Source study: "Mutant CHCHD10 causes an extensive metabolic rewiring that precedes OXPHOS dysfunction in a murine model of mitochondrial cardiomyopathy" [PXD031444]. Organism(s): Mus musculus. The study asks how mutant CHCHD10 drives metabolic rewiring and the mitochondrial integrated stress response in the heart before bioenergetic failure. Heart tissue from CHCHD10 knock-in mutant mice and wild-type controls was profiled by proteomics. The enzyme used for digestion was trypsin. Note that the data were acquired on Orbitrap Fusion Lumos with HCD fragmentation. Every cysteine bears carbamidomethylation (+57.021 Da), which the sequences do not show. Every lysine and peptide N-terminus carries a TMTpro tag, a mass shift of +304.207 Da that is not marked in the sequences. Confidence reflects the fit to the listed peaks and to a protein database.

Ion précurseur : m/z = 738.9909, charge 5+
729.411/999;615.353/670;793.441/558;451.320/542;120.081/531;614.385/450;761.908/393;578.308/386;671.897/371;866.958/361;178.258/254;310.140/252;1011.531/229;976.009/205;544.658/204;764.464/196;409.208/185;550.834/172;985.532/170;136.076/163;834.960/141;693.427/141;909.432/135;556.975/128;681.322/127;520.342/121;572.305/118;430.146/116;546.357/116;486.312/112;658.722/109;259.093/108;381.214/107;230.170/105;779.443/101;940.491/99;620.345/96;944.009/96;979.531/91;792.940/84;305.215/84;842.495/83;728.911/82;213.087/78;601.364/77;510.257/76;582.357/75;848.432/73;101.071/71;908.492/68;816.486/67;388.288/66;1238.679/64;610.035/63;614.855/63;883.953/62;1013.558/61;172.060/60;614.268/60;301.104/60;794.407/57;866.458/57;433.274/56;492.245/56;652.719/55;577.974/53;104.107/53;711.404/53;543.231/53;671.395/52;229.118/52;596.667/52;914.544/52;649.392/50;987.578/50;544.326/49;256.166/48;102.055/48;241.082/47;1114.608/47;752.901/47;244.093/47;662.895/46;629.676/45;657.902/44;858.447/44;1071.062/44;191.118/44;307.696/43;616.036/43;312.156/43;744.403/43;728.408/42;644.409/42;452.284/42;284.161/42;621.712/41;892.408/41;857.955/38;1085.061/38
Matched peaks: Q immonium (101.071), E immonium (102.055), F immonium (120.081), Y immonium (136.076), int(PD) (213.087), int(ID) (229.118), int(EE-H2O) (241.082), int(DQ) (244.093), int(EE) (259.093), tag ion (305.215), y2++ (307.696), int(PPD) (310.140), int(PDV) (312.156), int(PPDV) (409.208), y1 (451.320), b1 (452.284), b3++ (486.312), int(PPDVT) (510.257), int(SK) (520.342), b4++ (550.834), y2 (614.385), b5++ (615.353), b6-H2O++ (662.895), b6++ (671.897), y3-H2O (711.404), y3 (729.411), y11-H2O++ (752.901), y11++ (761.908), b8++ (793.441), y4 (842.495), b9-H2O++ (857.955), b9-NH3++ (858.447), b9++ (866.958), b10++ (940.491), b11++ (976.009), b12++ (1011.531), y6 (1013.558), b13++ (1085.061), y7 (1114.608)
Proposed peptide: FSKEEIDQM[Oxidation]FAAFPPDVTGNLDYK
Match confidence: high
Mods: oxidation on M9
Intensity explained: 59%
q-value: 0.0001
Protein match: Myosin regulatory light chain 2, ventricular/cardiac muscle isoform (Myl2, P51667)
Position in protein: 130-153
Taxon: Mus musculus
Measured neutral mass: 3689.918 Da
Order not fixed by the main ion series: S2-K3, D7-Q8, P14-V17, G19-N20